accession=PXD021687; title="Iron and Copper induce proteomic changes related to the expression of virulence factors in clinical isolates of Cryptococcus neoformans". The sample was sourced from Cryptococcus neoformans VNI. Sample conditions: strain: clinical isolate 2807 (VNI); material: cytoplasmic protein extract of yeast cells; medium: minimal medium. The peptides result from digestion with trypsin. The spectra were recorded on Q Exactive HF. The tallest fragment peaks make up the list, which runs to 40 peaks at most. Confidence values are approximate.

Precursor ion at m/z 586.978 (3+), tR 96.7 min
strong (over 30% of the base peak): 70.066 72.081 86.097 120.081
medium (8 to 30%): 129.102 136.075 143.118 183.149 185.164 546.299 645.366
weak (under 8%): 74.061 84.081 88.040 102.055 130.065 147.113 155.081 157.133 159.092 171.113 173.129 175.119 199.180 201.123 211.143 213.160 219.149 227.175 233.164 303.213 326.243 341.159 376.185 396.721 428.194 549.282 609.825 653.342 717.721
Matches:
1) LPGWSPTDIFVNEKR - 99%
Modifications: none | Molecular formula: C81H123N21O23 | Monoisotopic mass: 1757.9101 Da | Matched intensity: 75% | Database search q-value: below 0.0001 | Protein: Chlorophyll synthesis pathway protein BchC (CNAG_01558, J9VU15) | Protein positions: 274-288 | Species: Cryptococcus neoformans | Neutral mass: 1757.912 Da | Residues whose order the peaks leave open: G3-W4, P6-I9, N12-E13
Peaks accounted for: 70.066 (P immonium) | 72.081 (V immonium) | 74.061 (T immonium) | 84.081 (K-NH3 immonium) | 86.097 (L/I immonium) | 88.040 (D immonium) | 102.055 (E immonium) | 120.081 (F immonium) | 155.081 (PG internal) | 159.092 (W immonium) | 175.119 (y1) | 183.149 (a2) | 211.143 (b2) | 303.213 (y2) | 341.159 (PGW internal) | 376.185 (DIF internal) | 396.721 (y6++) | 428.194 (PGWS internal) | 546.299 (y4) | 549.282 (y14+++) | 609.825 (y10++) | 645.366 (y5) | 653.342 (y11++)